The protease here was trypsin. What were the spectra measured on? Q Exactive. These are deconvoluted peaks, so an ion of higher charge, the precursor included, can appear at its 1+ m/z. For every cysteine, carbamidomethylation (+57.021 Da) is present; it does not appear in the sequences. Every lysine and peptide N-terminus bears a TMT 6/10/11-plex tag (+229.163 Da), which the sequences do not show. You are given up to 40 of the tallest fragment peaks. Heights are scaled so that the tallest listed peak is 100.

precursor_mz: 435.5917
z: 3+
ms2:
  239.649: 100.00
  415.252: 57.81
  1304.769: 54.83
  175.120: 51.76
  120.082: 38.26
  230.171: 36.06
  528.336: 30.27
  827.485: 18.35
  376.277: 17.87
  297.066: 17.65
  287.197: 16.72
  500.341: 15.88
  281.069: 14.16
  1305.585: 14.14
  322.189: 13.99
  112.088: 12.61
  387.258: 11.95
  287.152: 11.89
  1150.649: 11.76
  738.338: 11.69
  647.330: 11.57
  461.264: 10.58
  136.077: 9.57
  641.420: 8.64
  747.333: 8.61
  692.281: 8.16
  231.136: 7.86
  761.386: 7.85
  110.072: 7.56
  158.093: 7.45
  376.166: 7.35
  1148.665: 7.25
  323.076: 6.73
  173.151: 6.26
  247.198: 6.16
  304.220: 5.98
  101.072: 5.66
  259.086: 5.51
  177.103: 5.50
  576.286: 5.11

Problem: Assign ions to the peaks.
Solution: y1 +R (175.120), y3^2 +FR (239.649), b2 +GQ (415.252), b3 +L (528.336), b4 +L (641.420), b6 +AD (827.485), y1-NH3 (158.093), y3-NH3 (461.264), y3-NH3^2 (231.136), y4-NH3 (576.286), y5-NH3 (647.330), a2 (387.258), a3 (500.341), prec (1304.769), immonium Q (101.072), immonium R-NH3 (112.088), immonium F (120.082), intact tag (230.171)

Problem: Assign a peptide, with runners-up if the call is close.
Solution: GQLLADFRR (confidence 0.99)

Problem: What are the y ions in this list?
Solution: y1 and y3.

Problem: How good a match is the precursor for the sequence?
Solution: That is an error of -2.4 ppm, since the calculated m/z is 435.5927.

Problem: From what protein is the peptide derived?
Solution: Dihydrolipoyllysine-residue acetyltransferase component of pyruvate dehydrogenase complex (pdhB, Q59098), residues 542 to 550 (shared; other genes: 1).

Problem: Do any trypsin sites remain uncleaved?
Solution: Yes; the enzyme missed 1, after R8.